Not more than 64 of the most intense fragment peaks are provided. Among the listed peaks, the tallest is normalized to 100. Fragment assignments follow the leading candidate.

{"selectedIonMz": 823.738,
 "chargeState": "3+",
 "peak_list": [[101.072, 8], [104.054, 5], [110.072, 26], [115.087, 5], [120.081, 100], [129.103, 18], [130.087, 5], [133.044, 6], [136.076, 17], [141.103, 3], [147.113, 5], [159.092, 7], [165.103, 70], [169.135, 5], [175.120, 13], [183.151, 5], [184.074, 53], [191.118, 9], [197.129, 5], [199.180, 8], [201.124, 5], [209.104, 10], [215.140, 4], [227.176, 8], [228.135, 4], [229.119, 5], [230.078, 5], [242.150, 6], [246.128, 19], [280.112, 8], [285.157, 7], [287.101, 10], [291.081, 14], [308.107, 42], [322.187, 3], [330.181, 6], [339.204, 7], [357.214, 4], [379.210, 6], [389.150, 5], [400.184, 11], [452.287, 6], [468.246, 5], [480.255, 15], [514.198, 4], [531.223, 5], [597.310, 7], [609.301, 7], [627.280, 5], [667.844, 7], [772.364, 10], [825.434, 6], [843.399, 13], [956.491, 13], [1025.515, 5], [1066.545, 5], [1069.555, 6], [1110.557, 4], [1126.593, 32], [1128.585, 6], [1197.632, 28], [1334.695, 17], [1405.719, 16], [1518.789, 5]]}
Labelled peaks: {"175.120": "y1 +R", "322.187": "y2 +F", "379.210": "y3 +G", "480.255": "y4 +T", "609.301": "y5 +E", "772.364": "y6 +Y", "843.399": "y7 +A", "956.491": "y8 +L", "1069.555": "y9 +L", "1126.593": "y10 +G", "1197.632": "y11 +A", "1334.695": "y12 +H", "667.844": "y12^2", "1405.719": "y13 +A", "1518.789": "y14 +I", "825.434": "y15^2 +M", "308.107": "b2 +FC[+57.0215]", "280.112": "a2", "199.180": "int. LL-CO", "201.124": "int. ID-CO", "209.104": "int. AH", "227.176": "int. LL", "229.119": "int. ID", "230.078": "int. DN", "242.150": "int. AGL", "285.157": "int. NGI", "287.101": "int. DNG", "389.150": "int. C[+57.0215]ID", "400.184": "int. IDNG", "104.054": "imm M", "110.072": "imm H", "120.081": "imm F", "133.044": "imm C(cam)", "136.076": "imm Y"}
Putative IDs: {"FC[+57.0215]IDNGIMIAHAGLLAYETGFR": "secure, 99%"}
PTMs: carbamidomethylation on C2
Calculated monoisotopic mass: 2468.1981 Da
Cleavages seen: 16 of 21
From protein: tRNA N6-adenosine threonylcarbamoyltransferase (gpe-1, Q7S745)
Location: 310-331
Taxon: Neurospora crassa

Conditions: Sampled organism(s): Neurospora crassa. Sample details: strain: FGSC 2489; genotype: wild type; medium: Vogel's salts, pre-grown on 2% sucrose; treatment: D-xylose; dose: 2 mM; time: 2 minute. Cleavage enzyme: trypsin. Instrument = Q Exactive.